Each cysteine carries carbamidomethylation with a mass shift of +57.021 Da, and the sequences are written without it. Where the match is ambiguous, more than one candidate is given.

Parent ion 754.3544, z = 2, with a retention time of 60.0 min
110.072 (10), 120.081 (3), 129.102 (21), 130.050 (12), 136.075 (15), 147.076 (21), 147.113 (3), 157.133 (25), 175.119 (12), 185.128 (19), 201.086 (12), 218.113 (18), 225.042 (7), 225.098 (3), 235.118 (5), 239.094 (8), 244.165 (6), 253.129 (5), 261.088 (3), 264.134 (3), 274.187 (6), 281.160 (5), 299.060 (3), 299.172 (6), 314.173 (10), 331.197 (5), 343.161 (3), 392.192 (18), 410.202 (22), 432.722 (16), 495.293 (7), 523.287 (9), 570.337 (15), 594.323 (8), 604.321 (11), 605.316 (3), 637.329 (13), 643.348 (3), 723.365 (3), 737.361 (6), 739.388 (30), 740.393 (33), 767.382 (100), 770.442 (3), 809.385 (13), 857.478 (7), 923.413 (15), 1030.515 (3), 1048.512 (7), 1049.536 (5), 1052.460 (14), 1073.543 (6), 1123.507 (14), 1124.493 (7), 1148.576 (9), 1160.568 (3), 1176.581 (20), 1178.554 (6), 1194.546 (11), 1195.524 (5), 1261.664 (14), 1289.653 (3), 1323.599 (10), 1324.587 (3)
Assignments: 175.119: y1, 274.187: y2, 637.329: y5, 809.385: y7, 923.413: y8, 1052.460: y9, 1123.507: y10, 1194.546: y11, 1323.599: y12, 185.128: b2, 314.173: b3, 157.133: a2, 120.081: imm F
Top hit: AIEAAENGDFSEVR, probability 99%
Molecular formula: C63H98N18O25 | Calculated mass: 1506.6951 Da | Precursor mass error: -0.5 ppm | Backbone bonds with an ion: 9 of 13 | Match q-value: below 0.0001 | Source protein: Protein adenylyltransferase SelO, mitochondrial (Selenoo, Q9DBC0) | Order not shown by the fragments: A1-I2, G8-D9, F10-E12

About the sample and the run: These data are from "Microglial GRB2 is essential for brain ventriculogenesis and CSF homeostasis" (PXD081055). Biological source: Mus musculus. Sample conditions: material: whole brain; genotype: microglia-specific Grb2 knockout (Cx3cr1-Cre Grb2 fl/fl); health: hydrocephalus. Proteolytic enzyme: trypsin. How were the spectra acquired? On Q Exactive Plus, using HCD.